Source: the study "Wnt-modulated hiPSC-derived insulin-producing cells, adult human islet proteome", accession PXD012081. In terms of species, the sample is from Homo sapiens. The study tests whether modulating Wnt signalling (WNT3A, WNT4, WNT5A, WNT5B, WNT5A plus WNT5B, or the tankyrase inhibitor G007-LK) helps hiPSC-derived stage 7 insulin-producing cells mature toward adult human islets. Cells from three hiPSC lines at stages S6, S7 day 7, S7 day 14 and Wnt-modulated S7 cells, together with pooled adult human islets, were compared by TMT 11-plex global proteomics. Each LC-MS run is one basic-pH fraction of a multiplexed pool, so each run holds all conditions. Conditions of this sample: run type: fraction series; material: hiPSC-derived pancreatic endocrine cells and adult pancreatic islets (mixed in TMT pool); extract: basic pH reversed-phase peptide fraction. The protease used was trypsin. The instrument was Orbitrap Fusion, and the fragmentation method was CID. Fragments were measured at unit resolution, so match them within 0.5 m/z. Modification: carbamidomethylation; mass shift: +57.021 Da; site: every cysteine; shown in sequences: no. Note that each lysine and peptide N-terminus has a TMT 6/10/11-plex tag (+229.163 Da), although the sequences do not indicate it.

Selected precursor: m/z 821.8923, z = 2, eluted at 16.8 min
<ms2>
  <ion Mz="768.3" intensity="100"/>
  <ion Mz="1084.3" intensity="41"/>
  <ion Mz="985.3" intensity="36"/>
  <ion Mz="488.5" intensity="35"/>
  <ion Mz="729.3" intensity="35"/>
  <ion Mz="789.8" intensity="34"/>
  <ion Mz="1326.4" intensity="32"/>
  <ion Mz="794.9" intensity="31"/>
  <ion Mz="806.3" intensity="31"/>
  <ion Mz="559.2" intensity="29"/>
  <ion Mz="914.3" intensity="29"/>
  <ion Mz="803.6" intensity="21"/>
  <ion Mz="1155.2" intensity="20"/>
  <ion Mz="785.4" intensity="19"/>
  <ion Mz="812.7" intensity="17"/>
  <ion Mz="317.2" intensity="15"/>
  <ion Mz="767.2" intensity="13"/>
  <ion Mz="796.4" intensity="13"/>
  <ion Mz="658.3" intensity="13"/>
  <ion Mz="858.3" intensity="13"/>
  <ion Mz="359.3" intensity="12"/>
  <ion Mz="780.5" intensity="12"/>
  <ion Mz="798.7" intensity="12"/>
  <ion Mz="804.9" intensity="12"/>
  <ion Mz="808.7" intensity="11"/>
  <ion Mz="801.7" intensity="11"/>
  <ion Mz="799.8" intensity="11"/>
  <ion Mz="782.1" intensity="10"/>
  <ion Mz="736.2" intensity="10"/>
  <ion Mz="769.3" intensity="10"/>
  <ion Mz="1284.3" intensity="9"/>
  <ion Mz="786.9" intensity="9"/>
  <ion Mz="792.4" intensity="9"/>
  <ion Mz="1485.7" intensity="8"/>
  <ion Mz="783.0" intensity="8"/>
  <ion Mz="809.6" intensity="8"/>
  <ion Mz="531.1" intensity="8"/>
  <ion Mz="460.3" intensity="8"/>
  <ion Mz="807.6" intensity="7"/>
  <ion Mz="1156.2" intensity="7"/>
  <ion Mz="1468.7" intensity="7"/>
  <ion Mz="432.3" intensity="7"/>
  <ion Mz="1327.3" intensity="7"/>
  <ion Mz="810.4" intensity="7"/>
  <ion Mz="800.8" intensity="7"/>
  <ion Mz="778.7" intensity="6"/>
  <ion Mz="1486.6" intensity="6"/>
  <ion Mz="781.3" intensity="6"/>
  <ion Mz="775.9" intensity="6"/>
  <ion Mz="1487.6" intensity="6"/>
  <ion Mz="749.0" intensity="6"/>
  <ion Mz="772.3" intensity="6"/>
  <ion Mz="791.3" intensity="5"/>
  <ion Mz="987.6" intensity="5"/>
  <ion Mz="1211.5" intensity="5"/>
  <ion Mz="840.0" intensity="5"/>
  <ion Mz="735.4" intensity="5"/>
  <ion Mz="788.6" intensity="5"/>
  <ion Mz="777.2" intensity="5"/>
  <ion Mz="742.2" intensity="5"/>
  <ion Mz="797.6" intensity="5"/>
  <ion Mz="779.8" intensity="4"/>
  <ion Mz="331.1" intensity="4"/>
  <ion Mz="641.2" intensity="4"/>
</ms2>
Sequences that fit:
1. EEAPEEAPEDAAR, probability 0.99
Modifications: only the fixed ones
Theoretical neutral mass: 1641.7685 Da
Error: +0.9 ppm
Backbone bonds with an ion: 9 of 12
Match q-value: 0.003
Protein: Protein lin-28 homolog A (LIN28A, Q9H9Z2)
Species: Homo sapiens
Neutral mass: 1641.770 Da
Termini: one end was not made by the enzyme
Order not fixed by the main ion series: P4-E5, P8-E9
Peaks accounted for:
y3 317.2
y4 432.3
y6 658.3
y7 729.3
y8 858.3
y10 1084.3
y12 1284.3
b1 359.3
b2 488.5
b3 559.2
b5 785.4
b6 914.3
b7 985.3
b9 1211.5
b10 1326.4
b12 1468.7
y6-NH3 641.2
b5-H2O 767.2
a1 331.1
a2 460.3
a3 531.1
p-H2O++ 812.7
b10 isotope 1327.3